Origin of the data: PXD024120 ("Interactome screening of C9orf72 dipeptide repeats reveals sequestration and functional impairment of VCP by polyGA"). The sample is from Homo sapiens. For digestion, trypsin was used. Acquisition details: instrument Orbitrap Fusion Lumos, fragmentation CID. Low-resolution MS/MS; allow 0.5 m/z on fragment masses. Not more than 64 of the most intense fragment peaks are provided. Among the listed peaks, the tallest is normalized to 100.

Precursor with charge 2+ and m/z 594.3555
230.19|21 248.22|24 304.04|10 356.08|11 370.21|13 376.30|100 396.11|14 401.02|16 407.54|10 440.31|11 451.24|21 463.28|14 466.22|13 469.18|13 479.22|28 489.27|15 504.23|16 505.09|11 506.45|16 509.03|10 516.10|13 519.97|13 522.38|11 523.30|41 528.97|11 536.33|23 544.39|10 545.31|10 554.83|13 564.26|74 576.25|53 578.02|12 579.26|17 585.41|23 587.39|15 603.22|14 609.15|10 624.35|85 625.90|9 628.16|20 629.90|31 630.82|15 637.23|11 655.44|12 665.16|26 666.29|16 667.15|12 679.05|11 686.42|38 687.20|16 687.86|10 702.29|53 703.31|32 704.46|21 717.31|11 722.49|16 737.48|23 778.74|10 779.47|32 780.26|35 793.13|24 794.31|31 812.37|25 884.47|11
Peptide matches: {"GFVFITFK(tmt)": "very high"}
Theoretical neutral mass: 1186.6953 Da | Share of listed intensity explained: 30% | Protein: Heterogeneous nuclear ribonucleoprotein A/B (HNRNPAB, Q99729) | Stretches of unproven order: G1-V3
Fragment assignments:
376.30	y1
624.35	y3
564.26	b5
523.30	y2
812.37	b7
737.48	y4
585.41	precursor-H2O++
451.24	b4
884.47	y5
304.04	b3